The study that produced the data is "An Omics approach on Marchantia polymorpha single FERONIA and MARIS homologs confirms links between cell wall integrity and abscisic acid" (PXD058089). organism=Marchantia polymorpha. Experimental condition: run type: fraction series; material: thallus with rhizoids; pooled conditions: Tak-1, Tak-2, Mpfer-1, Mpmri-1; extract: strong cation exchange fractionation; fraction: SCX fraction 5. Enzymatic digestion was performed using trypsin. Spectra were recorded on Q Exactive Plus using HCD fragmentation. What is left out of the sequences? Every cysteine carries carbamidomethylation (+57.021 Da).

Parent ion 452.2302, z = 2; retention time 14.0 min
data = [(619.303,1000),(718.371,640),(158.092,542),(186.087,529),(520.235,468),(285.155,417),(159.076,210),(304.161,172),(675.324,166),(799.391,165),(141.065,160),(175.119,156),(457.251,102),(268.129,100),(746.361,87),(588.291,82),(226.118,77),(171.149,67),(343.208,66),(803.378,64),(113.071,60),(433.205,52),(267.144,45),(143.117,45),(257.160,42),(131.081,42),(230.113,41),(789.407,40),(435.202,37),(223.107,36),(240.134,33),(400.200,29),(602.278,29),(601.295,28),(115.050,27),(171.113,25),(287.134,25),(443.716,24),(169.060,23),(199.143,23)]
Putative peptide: NAVVSEER (confidence 99%)
Modified residues: none
Calculated monoisotopic mass: 902.4458 Da
Precursor error: +0.1 ppm
Intensity explained: 75%
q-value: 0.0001
Order not shown by the fragments: none
Assignments:
y1: 175.119
y2: 304.161
y3: 433.205
y4: 520.235
y5: 619.303
y6: 718.371
y7: 789.407
b2: 186.087
b3: 285.155
y2-NH3: 287.134
y5-H2O: 601.295
y5-NH3: 602.278
b2-NH3: 169.060
b3-H2O: 267.144
b3-NH3: 268.129
a2: 158.092
a3: 257.160
parent-NH3++: 443.716
int. AV-CO: 143.117
int. AV: 171.113
int. VV-CO: 171.149
int. VV: 199.143